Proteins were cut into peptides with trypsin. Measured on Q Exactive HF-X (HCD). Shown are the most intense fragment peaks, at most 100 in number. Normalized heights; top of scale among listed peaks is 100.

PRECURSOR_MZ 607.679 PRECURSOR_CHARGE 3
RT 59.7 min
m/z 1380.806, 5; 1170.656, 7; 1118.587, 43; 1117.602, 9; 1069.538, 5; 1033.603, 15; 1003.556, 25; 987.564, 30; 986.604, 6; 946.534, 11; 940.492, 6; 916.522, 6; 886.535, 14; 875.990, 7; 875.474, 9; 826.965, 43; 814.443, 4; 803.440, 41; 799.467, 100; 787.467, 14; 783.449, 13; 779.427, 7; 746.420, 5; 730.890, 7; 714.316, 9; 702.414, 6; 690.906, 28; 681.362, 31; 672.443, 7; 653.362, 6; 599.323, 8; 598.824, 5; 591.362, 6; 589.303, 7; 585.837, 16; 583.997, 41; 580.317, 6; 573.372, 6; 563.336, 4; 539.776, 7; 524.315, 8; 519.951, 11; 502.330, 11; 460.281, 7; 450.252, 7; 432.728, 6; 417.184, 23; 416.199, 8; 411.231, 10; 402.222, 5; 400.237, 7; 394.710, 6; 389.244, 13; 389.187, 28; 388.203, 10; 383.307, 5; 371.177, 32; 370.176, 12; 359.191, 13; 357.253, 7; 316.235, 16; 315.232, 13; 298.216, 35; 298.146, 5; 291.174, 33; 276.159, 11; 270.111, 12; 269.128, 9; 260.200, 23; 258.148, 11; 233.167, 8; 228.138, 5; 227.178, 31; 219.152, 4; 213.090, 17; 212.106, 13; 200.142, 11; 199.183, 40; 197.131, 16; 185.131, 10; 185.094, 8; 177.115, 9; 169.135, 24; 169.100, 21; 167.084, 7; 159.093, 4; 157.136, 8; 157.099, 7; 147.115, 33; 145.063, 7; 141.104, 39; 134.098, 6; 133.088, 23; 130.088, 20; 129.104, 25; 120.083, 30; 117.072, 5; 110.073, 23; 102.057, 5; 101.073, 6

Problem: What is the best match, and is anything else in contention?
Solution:
- APSGQPLHFVDVLAELK	secure

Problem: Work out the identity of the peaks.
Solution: {"147.12": "y1", "260.20": "y2", "389.24": "y3", "460.28": "y4", "573.37": "y5", "672.44": "y6", "787.47": "y7", "886.54": "y8", "1033.60": "y9", "1170.66": "y10", "585.84": "y10++", "1380.81": "y12", "690.91": "y12++", "783.45": "y14++", "826.97": "y15++", "584.00": "y16+++", "169.10": "b2", "394.71": "b8++", "129.10": "y1-H2O", "130.09": "y1-NH3", "746.42": "y13-NH3++", "141.10": "a2", "228.14": "a3", "370.18": "PSGQ internal", "580.32": "PSGQPL internal", "101.07": "imm(Q)", "102.06": "imm(E)", "110.07": "imm(H)", "120.08": "imm(F)"}